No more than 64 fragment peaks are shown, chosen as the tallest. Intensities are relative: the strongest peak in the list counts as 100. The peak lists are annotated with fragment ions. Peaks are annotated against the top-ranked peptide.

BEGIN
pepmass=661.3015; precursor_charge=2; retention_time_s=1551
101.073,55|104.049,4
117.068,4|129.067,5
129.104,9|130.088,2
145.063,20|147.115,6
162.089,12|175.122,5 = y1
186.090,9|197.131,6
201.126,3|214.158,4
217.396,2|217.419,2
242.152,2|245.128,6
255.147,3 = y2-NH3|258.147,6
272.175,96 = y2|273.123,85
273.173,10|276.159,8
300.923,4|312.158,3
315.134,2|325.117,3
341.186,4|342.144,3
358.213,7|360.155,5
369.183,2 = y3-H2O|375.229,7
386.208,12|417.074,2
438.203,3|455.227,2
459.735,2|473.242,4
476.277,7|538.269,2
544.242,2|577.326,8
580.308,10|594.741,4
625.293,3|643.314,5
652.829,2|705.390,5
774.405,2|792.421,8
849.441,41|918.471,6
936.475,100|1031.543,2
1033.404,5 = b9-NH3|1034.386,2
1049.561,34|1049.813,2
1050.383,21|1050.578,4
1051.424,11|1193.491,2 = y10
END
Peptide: KDDNNSNFDPR
Chance of being right: 0.90
Modifications: none; Formula: C53H80N18O22; Monoisotopic mass: 1320.5695 Da; Backbone bonds with an ion: 3 of 10; Precursor neutral mass: 1320.588 Da

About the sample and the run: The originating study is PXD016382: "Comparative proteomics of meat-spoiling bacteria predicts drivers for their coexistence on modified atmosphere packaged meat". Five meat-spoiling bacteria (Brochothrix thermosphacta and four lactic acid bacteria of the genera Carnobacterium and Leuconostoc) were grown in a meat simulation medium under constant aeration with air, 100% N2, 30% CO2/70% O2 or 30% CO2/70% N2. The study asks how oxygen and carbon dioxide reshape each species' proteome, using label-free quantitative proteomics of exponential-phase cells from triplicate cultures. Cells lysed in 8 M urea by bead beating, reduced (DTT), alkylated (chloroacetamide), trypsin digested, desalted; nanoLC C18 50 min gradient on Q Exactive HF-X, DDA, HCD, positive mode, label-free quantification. Recorded for this sample: material: bacterial cells; medium: meat simulation medium; time: exponential growth phase. Digestion protease: trypsin. Acquisition details: instrument Q Exactive HF-X, fragmentation HCD.